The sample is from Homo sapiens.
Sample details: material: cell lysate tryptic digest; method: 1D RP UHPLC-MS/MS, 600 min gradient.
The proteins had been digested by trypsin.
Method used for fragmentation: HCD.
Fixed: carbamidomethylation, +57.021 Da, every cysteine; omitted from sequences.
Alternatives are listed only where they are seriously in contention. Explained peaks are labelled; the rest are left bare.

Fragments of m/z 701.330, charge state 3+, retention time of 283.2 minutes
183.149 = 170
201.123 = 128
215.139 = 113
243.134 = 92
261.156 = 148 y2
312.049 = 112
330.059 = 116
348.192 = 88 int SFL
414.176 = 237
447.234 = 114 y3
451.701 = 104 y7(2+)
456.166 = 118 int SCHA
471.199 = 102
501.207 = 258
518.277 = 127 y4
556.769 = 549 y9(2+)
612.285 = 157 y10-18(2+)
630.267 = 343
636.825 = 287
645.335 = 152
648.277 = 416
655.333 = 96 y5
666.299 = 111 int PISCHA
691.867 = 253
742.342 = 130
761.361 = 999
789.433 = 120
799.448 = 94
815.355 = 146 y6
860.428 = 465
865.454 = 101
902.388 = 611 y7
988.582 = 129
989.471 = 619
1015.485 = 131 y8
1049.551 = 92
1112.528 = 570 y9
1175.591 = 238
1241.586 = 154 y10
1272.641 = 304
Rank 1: [Carbamyl]-AYHSFLVEPISCHAWNK
Confidence: 90%
Modifications: carbamylation on the N-terminus
Elemental formula: C96H136N26O26S
Cleavages seen: 9 of 16
Source protein: Actin-related protein 2/3 complex subunit 1B (ARPC1B, O15143)
Location: 2-18
Protein's organism: Homo sapiens
Precursor neutral mass: 2100.968 Da